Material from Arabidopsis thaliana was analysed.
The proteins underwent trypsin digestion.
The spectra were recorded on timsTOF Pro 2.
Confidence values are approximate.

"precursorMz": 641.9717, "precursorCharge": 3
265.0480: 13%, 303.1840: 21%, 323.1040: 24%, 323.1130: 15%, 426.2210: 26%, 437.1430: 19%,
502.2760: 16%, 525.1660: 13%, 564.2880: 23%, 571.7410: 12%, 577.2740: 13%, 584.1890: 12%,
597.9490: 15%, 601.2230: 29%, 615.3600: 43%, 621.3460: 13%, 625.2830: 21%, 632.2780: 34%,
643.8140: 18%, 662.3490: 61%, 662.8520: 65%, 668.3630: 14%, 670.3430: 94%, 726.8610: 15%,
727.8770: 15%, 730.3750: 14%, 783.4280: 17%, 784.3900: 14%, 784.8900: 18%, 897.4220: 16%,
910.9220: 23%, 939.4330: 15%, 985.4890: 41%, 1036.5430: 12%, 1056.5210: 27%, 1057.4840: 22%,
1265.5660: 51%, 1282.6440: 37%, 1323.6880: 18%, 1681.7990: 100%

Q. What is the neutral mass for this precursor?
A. 1922.893 Da, obtained as 3 × (m/z − 1.00728).

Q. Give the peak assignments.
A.
426.22  y3
670.34  y5
783.43  y6
985.49  y8
1056.52  y9
564.29  y10^2
1323.69  y12
662.35  y12^2
726.86  y13^2
1681.80  y15
601.22  b5
939.43  b9
584.19  b5-NH3
662.85  y12^2 iso1

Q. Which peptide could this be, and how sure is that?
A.
- NQDNEPVAADSIMLHNR (confidence 99%)

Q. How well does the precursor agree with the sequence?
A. Using the theoretical m/z of 641.9708, one obtains an error of +1.5 ppm.

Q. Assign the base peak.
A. You are looking at y15 at m/z 1681.7990, which corresponds to the last 15 residues (DNEPVAADSIMLHNR), charge 1+.

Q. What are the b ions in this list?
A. b5 and b9.